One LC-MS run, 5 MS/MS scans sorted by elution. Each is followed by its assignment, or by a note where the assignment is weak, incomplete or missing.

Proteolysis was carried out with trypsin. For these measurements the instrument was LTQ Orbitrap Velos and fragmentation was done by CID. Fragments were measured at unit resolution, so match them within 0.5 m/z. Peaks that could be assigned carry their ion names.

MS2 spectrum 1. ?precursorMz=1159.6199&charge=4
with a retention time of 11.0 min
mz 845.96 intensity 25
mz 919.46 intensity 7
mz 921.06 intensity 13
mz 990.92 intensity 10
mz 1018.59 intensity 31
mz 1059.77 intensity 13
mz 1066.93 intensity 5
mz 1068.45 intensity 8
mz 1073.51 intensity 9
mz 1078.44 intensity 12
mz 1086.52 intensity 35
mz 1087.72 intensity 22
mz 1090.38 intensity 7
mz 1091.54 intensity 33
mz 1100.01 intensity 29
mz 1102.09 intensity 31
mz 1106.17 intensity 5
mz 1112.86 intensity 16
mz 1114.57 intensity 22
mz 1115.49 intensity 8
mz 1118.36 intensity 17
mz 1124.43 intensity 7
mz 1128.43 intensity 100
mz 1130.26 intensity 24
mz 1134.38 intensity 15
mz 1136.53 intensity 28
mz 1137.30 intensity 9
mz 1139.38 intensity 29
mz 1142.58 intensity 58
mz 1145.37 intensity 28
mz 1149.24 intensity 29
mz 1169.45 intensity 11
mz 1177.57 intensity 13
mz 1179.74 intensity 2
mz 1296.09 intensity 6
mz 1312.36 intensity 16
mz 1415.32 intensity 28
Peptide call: unassigned

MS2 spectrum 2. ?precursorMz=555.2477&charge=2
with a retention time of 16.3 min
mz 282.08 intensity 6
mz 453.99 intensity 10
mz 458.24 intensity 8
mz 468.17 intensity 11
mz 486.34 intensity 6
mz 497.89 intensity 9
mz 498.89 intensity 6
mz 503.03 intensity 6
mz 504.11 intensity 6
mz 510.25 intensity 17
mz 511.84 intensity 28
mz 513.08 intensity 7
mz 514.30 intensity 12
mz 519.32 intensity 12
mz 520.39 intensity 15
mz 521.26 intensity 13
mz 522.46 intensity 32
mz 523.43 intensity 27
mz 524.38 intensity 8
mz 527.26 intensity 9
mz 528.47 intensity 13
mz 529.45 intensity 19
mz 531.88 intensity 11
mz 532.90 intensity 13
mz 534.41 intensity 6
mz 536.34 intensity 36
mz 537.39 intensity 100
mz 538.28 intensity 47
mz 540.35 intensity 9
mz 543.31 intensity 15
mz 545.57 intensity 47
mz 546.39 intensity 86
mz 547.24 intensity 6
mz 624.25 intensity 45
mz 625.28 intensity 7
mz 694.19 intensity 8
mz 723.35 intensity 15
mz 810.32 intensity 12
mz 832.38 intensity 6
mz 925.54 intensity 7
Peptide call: none found

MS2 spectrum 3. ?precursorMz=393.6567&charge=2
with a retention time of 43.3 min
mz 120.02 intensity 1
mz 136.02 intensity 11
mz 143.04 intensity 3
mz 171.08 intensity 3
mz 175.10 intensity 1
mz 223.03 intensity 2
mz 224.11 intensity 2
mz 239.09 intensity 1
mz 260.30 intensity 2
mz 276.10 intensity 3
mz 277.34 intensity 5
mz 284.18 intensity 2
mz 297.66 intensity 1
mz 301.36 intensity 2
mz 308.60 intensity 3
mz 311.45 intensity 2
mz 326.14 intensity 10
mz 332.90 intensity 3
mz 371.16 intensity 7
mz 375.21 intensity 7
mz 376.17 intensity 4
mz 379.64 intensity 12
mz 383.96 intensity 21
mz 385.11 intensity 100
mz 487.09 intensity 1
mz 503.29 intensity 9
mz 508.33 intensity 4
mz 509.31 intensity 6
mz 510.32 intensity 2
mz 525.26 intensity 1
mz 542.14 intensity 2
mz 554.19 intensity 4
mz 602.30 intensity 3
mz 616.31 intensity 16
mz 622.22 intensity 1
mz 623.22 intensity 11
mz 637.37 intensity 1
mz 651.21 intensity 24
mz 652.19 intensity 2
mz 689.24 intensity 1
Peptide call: none found

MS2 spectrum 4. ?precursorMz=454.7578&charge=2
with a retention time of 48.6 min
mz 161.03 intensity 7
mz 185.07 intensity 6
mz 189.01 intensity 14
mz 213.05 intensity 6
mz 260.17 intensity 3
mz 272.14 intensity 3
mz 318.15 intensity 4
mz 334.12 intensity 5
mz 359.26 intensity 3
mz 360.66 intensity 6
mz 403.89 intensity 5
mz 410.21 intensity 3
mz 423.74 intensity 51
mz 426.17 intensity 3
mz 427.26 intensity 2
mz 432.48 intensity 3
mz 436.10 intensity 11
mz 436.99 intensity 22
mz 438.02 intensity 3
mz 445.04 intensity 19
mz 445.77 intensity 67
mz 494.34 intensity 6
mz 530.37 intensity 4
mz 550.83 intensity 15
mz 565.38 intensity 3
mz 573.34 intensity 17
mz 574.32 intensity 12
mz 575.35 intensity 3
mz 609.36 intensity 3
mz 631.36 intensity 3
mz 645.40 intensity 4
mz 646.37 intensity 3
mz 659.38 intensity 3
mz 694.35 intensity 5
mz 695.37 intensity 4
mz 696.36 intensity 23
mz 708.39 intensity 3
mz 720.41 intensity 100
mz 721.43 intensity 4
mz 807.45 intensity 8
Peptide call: none found

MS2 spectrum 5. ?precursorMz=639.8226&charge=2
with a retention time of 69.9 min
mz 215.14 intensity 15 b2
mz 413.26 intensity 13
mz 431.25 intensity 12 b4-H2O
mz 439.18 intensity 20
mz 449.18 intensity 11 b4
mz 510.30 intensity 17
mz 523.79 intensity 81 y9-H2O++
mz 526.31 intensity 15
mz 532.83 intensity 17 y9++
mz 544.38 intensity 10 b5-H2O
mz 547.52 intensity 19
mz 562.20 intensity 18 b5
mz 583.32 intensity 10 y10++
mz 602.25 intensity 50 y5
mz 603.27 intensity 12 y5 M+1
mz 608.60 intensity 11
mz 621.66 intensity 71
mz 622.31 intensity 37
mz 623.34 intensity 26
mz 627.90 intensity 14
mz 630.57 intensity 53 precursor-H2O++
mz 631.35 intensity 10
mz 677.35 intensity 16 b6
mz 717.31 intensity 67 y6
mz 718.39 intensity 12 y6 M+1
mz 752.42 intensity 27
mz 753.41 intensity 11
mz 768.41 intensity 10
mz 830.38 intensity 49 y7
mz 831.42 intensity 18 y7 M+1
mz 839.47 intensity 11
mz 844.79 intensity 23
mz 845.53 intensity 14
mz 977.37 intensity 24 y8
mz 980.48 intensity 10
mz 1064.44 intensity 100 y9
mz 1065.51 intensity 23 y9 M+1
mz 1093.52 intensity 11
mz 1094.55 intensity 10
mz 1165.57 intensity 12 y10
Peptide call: ITSFLDPDGWK
Probability correct: 95%
Modifications: none